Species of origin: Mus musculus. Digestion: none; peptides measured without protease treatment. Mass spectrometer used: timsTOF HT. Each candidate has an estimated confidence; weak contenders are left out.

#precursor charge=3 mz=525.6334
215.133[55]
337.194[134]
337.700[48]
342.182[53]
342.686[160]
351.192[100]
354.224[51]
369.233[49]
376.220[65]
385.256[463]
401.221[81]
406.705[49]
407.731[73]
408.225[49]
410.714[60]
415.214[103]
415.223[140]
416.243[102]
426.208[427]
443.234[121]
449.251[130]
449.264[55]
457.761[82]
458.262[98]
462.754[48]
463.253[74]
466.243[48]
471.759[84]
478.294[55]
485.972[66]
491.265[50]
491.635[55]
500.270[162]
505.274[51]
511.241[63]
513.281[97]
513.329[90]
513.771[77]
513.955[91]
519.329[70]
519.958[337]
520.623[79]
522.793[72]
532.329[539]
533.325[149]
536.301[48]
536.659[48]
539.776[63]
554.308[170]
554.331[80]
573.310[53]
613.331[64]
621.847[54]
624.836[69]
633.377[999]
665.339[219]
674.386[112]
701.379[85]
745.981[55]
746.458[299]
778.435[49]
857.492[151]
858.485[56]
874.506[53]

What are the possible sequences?
RPGDKFQLTFPLR (prob. 99%)

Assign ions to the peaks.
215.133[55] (unassigned)
337.194[134] (unassigned)
337.700[48] (unassigned)
342.182[53] (b6-H2O^2)
342.686[160] (unassigned)
351.192[100] (b6^2)
354.224[51] (unassigned)
369.233[49] (unassigned)
376.220[65] (unassigned)
385.256[463] (y3)
401.221[81] (unassigned)
406.705[49] (b7-NH3^2)
407.731[73] (unassigned)
408.225[49] (unassigned)
410.714[60] (unassigned)
415.214[103] (unassigned)
415.223[140] (b7^2)
416.243[102] (unassigned)
426.208[427] (b4)
443.234[121] (unassigned)
449.251[130] (unassigned)
449.264[55] (unassigned)
457.761[82] (unassigned)
458.262[98] (unassigned)
462.754[48] (b8-H2O^2)
463.253[74] (b8-NH3^2)
466.243[48] (unassigned)
471.759[84] (b8^2)
478.294[55] (unassigned)
485.972[66] (unassigned)
491.265[50] (unassigned)
491.635[55] (unassigned)
500.270[162] (unassigned)
505.274[51] (unassigned)
511.241[63] (unassigned)
513.281[97] (b9-H2O^2)
513.329[90] (unassigned)
513.771[77] (b9-NH3^2)
513.955[91] (unassigned)
519.329[70] (unassigned)
519.958[337] (p-NH3^3)
520.623[79] (unassigned)
522.793[72] (unassigned)
532.329[539] (y4)
533.325[149] (unassigned)
536.301[48] (b5-H2O)
536.659[48] (unassigned)
539.776[63] (unassigned)
554.308[170] (b5)
554.331[80] (unassigned)
573.310[53] (unassigned)
613.331[64] (unassigned)
621.847[54] (unassigned)
624.836[69] (unassigned)
633.377[999] (y5)
665.339[219] (unassigned)
674.386[112] (unassigned)
701.379[85] (b6)
745.981[55] (unassigned)
746.458[299] (y6)
778.435[49] (unassigned)
857.492[151] (y7-NH3)
858.485[56] (unassigned)
874.506[53] (y7)

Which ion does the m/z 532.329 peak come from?
What appears at m/z 532.329 is y4, namely the last 4 residues (FPLR), charge 1+.

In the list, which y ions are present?
y3, y4, y5, y6 and y7.

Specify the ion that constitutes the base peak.
m/z 633.377: y5, the last 5 residues (TFPLR), charge 1+.